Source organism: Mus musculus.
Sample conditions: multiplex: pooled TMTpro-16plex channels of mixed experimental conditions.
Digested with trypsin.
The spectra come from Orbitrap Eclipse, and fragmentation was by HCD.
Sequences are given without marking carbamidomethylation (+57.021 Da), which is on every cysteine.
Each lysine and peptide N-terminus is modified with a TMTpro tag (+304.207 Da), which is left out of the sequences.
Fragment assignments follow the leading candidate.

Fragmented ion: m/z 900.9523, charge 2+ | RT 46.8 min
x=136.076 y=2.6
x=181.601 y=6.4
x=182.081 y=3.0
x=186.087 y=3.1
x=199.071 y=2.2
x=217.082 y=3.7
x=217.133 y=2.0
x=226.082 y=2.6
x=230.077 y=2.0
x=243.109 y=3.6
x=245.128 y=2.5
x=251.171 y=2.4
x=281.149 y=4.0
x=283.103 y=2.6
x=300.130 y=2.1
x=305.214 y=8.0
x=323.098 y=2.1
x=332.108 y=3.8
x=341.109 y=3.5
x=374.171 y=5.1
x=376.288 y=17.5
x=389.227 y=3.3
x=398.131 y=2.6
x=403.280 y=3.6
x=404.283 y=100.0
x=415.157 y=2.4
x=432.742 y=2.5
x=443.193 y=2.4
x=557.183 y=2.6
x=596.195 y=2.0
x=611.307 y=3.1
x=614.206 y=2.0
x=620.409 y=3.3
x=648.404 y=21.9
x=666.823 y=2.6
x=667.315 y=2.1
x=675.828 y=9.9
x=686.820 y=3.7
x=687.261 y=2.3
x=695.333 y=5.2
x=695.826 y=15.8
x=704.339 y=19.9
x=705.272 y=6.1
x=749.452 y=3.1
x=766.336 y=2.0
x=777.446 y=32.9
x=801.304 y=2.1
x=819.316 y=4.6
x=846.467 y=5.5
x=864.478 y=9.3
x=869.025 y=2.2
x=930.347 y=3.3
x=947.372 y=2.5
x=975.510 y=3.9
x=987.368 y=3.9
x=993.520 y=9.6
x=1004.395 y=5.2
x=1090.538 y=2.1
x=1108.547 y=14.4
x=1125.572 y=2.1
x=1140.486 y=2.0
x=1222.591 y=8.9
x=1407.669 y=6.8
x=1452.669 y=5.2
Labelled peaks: 182.081 = y1, 281.149 = y2, 404.283 = b1, 648.404 = b3, 777.446 = b4, 864.478 = b5, 993.520 = b6, 1108.547 = b7, 1222.591 = b8, 1407.669 = b10, 846.467 = b5-H2O, 975.510 = b6-H2O, 1090.538 = b7-H2O, 376.288 = a1, 620.409 = a3, 749.452 = a4, 186.087 = internal QG, 199.071 = internal ES-H2O, 217.082 = internal ES, 217.133 = internal PF-CO, 230.077 = internal DN, 243.109 = internal NQ, 245.128 = internal PF, 300.130 = internal NQG, 332.108 = internal SED, 374.171 = internal PFE, 415.157 = internal DNQG, 705.272 = internal PFESED, 136.076 = Imm-Y, 305.214 = whole tag
Interpretation: VPFESEDNQGIVY - very high
Molecular formula: C75[13C]7H122N16[15N]2O27
Theoretical neutral mass: 1799.8902 Da
Precursor mass error: -0.1 ppm
From protein: Protein flightless-1 homolog (Flii, Q9JJ28)
Residues: 1092-1104
Taxon: Mus musculus
Specificity: one end was not made by the enzyme
Order not shown by the fragments: P2-F3, Q9-G10